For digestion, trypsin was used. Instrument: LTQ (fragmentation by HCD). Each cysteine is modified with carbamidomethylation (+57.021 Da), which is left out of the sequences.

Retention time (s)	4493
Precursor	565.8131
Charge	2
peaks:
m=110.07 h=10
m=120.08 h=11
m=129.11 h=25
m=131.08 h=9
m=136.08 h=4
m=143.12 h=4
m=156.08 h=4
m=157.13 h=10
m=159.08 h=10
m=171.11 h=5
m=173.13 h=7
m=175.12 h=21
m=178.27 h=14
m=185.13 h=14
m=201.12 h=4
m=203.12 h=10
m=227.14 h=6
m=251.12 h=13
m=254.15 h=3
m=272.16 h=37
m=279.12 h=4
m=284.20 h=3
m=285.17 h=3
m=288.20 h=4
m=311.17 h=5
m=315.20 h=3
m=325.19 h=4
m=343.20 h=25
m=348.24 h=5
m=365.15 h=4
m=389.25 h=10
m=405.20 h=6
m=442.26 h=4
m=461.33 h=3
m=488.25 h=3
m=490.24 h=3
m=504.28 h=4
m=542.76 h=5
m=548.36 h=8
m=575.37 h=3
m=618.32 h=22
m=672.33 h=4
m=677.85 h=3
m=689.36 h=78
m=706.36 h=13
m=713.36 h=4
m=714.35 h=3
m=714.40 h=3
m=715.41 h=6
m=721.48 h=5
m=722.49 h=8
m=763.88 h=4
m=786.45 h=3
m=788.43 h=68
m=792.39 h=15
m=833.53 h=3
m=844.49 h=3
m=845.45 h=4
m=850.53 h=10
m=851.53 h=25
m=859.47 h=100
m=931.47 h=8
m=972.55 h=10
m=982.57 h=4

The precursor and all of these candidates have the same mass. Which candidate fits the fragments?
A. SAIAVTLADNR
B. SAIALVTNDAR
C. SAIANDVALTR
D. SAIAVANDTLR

D = SAIAVANDTLR.

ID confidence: confident, 99%
Ion assignments: 859.47 -> y8+, 689.36 -> y6+, 788.43 -> y7+, 272.16 -> b3+, 343.20 -> b4+, 618.32 -> y5+, 175.12 -> y1+, 185.13 -> int. AI, 159.08 -> b2+, 157.13 -> int. AI-CO, 972.55 -> y9+, 389.25 -> y3+, 131.08 -> a2+, 171.11 -> int. AV, 143.12 -> int. AV-CO, 325.19 -> b4-H2O+, 288.20 -> y2+, 504.28 -> y4+, 442.26 -> b5+, 672.33 -> y6-NH3+, 284.20 -> int. IAV, 315.20 -> a4+, 254.15 -> b3-H2O+